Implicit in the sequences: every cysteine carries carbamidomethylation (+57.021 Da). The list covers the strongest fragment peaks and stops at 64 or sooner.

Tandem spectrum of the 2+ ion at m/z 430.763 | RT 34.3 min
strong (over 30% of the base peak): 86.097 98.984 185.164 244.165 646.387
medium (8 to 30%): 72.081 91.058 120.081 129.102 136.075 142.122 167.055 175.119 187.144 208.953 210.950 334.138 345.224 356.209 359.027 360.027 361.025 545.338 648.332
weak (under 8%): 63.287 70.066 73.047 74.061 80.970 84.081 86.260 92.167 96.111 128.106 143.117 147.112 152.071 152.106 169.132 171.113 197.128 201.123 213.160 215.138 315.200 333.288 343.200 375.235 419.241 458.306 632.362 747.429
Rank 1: LTTSLGLR (99%)
Molecular formula: C37H69N11O12; Calculated monoisotopic mass: 859.5127 Da; Explained intensity: 34%; Bonds covered: 6 of 7; Protein: ATP synthase subunit d, mitochondrial (ASPBRDRAFT_46373, A0A1L9UBK4); Location: 15-22; Taxon: Aspergillus brasiliensis; Measured neutral mass: 859.511 Da
Fragment assignments: 74.061 -> imm T, 86.097 -> imm L/I, 175.119 -> y(1), 187.144 -> a(2), 197.128 -> b(2)-H2O, 215.138 -> b(2), 345.224 -> y(3), 458.306 -> y(4), 545.338 -> y(5), 646.387 -> y(6), 747.429 -> y(7)

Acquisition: Source species: Aspergillus brasiliensis CBS 101740. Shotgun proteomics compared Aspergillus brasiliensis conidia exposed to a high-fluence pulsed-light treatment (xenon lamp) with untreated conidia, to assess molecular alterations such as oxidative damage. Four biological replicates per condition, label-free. Sample conditions: strain: CBS 101740; material: conidia; treatment: pulsed light; dose: 1.24 J/cm2. Proteins were digested with trypsin. The mass spectrometer used for acquisition was Q Exactive HF.